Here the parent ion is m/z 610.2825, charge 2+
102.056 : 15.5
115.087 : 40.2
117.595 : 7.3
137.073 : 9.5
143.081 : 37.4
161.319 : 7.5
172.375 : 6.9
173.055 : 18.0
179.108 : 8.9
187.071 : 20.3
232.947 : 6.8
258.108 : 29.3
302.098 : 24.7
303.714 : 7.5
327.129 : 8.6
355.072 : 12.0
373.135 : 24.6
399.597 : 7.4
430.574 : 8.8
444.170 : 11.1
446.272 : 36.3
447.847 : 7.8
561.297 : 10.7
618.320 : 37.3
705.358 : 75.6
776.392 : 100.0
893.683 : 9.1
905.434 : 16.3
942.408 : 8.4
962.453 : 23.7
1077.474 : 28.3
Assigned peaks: 446.272 is y4, 561.297 is y5 +D, 618.320 is y6 +G, 705.358 is y7 +S, 776.392 is y8 +A, 905.434 is y9 +E, 962.453 is y10 +G, 1077.474 is y11 +D, 143.081 is b2 +AA, 258.108 is b3 +D, 444.170 is b5 +GE, 115.087 is a2, 173.055 is internal DG, 187.071 is internal AD, 302.098 is internal DGE, 373.135 is internal ADGE, 102.056 is E immonium
Plausible peptides:
* AADGEASGDVATR - 99%
Chemical formula: C47H78N16O22
Precursor mass error: +2.3 ppm
Bonds covered: 8 of 12
Measured neutral mass: 1218.550 Da
Stretches of unproven order: V10-R13

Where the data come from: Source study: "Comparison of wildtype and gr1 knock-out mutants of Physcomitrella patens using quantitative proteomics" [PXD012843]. Biological source: Physcomitrium patens. Sample details: material: protonema; treatment: low light; mixed genotypes: wild type background (plastid roGFP2 sensor line) and gr1 knockout. The protein sample was treated with trypsin for digestion. Note that the data were acquired on Q Exactive with HCD fragmentation.